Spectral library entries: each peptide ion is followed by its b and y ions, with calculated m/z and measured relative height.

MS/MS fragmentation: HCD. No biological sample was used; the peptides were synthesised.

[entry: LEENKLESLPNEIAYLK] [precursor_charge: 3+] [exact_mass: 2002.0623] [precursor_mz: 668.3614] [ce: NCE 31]
n	mass/charge	norm. int.	ion
1	147.113	21	y1
2	243.134	29	b2
3	260.197	16	y2
4	423.260	8	y3
5	428.724	4	b7^2+
6	472.240	7	b8^2+
7	474.263	100	y8^2+
8	486.219	3	b4
9	494.297	17	y4
10	528.782	2	b9^2+
11	530.805	4	y9^2+
12	577.309	5	b10^2+
13	607.381	8	y5
14	614.314	10	b5
15	634.330	3	b11^2+
16	727.398	7	b6
17	736.424	13	y6
18	759.432	2	y13^2+
19	850.467	21	y7
20	856.441	8	b7
21	872.444	4	b15^2+
22	880.975	9	y15^2+
23	943.473	28	b8
24	945.496	10	y16^2+
25	947.520	78	y8
26	1056.557	14	b9
27	1147.636	4	y10
28	1276.678	4	y11

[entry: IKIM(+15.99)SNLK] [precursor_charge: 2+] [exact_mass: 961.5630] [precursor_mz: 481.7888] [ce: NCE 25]
n	mass/charge	norm. int.	ion
1	147.113	7	y1
2	242.186	28	b2
3	260.197	2	y2
4	352.194	1	b6^2+
5	355.270	6	b3
6	361.199	2	y6^2+
7	374.240	1	y3
8	425.247	64	y7^2+
9	461.272	5	y4
10	502.306	1	b4
11	608.307	18	y5
12	703.381	4	b6
13	721.391	100	y6
14	816.465	7	b7
15	849.486	8	y7

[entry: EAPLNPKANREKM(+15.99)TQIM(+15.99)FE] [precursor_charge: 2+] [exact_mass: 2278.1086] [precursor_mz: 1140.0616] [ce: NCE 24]
n	mass/charge	norm. int.	ion
1	525.267	10	b5
2	784.355	10	y6
3	862.941	26	b15^2+
4	877.932	57	y14^2+
5	919.483	80	b16^2+
6	931.390	11	y7
7	934.953	20	y15^2+
8	993.001	79	b17^2+
9	1040.022	100	y17^2+
10	1066.535	77	b18^2+
11	1075.540	56	y18^2+
12	1220.638	14	b11
13	1348.733	9	b12
14	1529.709	9	y12
15	1724.875	10	b15

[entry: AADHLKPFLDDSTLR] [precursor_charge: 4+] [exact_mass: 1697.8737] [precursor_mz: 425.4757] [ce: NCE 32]
n	mass/charge	norm. int.	ion
1	143.081	15	b2
2	175.119	57	y1
3	195.129	2	y3^2+
4	238.645	3	y4^2+
5	258.108	4	b3
6	288.203	100	y2
7	318.677	2	b6^2+
8	389.251	64	y3
9	395.167	19	b4
10	440.737	7	b8^2+
11	476.283	23	y4
12	497.279	7	b9^2+
13	508.251	21	b5
14	554.793	11	b10^2+
15	591.310	11	y5
16	612.306	9	b11^2+
17	636.346	8	b6
18	706.337	7	y6
19	706.346	7	b13^2+
20	880.468	5	b8

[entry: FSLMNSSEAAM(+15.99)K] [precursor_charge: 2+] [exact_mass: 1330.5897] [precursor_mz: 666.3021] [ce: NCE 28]
n	mass/charge	norm. int.	ion
1	147.113	35	y1
2	235.108	42	b2
3	294.148	12	y2
4	348.192	27	b3
5	365.185	13	y3
6	436.222	18	y4
7	549.252	12	y10^2+
8	593.275	12	b5
9	652.297	35	y6
10	853.372	100	y8
11	984.412	73	y9
12	1097.497	24	y10
13	1184.529	12	y11